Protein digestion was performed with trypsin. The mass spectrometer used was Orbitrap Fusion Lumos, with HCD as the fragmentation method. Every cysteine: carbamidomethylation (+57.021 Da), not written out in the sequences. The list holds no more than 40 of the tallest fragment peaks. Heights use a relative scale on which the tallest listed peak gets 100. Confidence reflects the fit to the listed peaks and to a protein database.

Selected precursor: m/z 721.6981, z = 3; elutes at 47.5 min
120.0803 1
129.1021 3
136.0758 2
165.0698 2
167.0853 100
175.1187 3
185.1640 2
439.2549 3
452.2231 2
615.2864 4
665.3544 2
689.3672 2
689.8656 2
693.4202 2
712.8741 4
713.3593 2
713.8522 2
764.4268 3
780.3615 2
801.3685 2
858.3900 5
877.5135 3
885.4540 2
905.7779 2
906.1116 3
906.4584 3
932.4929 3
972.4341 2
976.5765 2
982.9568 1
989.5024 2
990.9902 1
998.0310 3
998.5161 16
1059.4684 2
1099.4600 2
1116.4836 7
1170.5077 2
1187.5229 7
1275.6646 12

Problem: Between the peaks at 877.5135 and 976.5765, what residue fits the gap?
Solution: The observed gap, 99.0630, agrees with the residue mass of valine (V), 99.0684.

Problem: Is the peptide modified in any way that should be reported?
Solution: No modifications to list.

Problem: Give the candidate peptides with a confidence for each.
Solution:
- GGKHWVVIVAGSNGWYNYR	0.99

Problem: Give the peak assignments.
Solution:
y1: 175.1187
y3: 452.2231
y4: 615.2864
y5: 801.3685
y6: 858.3900
y7: 972.4341
y8: 1059.4684
y9: 1116.4836
y10: 1187.5229
b6: 665.3544
b7: 764.4268
b8: 877.5135
b8++: 439.2549
b9: 976.5765
y9-NH3: 1099.4600
y10-NH3: 1170.5077
immonium Y: 136.0758

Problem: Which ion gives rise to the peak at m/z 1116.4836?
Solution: Ion: y9. m/z: 1116.4836. Corresponds to the last 9 residues (GSNGWYNYR), charge 1+.

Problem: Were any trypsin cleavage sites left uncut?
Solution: The enzyme failed to cut after K3, giving a count of 1.